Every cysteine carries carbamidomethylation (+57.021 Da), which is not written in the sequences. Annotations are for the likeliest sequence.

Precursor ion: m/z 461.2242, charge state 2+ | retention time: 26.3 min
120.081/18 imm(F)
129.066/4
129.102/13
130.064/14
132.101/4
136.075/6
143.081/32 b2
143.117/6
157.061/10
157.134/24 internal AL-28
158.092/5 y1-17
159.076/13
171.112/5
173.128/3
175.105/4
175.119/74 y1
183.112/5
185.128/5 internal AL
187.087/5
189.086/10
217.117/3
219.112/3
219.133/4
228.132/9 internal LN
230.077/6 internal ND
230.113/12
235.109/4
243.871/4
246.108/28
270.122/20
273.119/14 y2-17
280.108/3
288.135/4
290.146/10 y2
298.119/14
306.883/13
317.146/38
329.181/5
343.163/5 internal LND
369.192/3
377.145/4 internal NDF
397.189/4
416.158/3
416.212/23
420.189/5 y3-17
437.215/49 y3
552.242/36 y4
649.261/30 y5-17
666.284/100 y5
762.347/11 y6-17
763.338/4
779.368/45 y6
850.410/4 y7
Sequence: AALNDFDR, 0.99
PTMs: none | Calculated monoisotopic mass: 920.4352 Da | Error: -1.5 ppm | Intensity explained: 62% | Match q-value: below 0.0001 | Protein match: Large ribosomal subunit protein eL14z (RPL14A, Q9SIM4) | Species: Arabidopsis thaliana | Order taken from the database: none

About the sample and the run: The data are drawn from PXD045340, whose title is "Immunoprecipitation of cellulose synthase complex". Sampled organism(s): Arabidopsis thaliana. Proteolysis: trypsin. Run on Q Exactive, fragmented with HCD.